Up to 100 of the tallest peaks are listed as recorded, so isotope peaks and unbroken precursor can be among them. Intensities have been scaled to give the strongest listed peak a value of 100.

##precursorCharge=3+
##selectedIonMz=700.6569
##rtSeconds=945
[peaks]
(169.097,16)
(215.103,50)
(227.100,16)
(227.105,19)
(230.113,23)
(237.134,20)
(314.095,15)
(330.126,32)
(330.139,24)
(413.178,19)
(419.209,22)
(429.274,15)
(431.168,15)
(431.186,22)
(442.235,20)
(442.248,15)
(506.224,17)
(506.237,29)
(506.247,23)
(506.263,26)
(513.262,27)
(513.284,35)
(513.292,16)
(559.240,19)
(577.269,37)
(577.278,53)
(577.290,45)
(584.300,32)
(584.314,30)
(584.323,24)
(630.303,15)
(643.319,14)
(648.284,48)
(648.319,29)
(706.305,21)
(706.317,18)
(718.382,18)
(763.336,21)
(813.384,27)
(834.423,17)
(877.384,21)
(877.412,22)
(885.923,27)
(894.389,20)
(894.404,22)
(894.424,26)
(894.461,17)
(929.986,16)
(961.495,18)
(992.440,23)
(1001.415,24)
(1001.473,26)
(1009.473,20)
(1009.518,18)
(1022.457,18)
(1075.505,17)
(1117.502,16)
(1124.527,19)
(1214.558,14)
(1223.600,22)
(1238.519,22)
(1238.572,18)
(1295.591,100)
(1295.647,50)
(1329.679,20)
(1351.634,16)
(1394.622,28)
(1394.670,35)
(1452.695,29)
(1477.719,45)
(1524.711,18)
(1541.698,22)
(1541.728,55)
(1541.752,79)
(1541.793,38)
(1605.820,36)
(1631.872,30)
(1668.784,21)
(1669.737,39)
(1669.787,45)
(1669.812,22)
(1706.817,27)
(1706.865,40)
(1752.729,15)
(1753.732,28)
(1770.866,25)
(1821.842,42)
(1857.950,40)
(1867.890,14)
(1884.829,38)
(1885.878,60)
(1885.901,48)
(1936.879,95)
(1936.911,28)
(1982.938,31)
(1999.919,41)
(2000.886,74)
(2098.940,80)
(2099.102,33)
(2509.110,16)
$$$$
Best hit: VDDTQFVRFDNDAASPRM[Oxidation]
How sure: high
Could also be: none
Elemental formula: C88H134N26O32S
Theoretical neutral mass: 2098.9378 Da
Explained intensity: 39%
Taxon: Homo sapiens
Observed mass: 2098.949 Da
Stretches of unproven order: F9-D10, P16-M18
Annotation: 1295.591 -> y11 | 1936.879 -> y17-CH4SO | 2000.886 -> y17 | 1885.878 -> y16 | 1541.728 -> y13 | 577.278 -> y5 | 215.103 -> b2 | 648.284 -> y11++ | 1477.719 -> y13-CH4SO | 1669.787 -> y14 | 1394.670 -> y12 | 513.284 -> y5-CH4SO | 330.126 -> b3 | 584.314 -> y6-CH4SO | 506.237 -> y4 | 648.319 -> y6 | 813.384 -> y8-CH4SO | 885.923 -> y15++ | 1770.866 -> y15 | 992.440 -> y17-NH3++ | 230.113 -> internal-AAS | 877.412 -> y15-NH3++ | 431.186 -> b4 | 419.209 -> y3 | 763.336 -> y7 | 877.384 -> y8 | 706.305 -> b6 | 559.240 -> b5 | 1524.711 -> y13-NH3 | 961.495 -> b8 | 630.303 -> y6-H2O

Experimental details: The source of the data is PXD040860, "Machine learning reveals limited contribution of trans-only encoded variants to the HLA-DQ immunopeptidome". Sample organism: Homo sapiens. The sample: run type: fraction series; strain: IHW09090; material: HLA-homozygous B lymphoblastoid cells; medium: RPMI with 15% fetal bovine serum and sodium pyruvate; extract: HLA-DQ-bound peptides (SPVL3 antibody affinity eluate); fraction: RP-HPLC fraction 21. The peptides under study were measured in the absence of a protease digestion step. Instrument: TripleTOF 5600.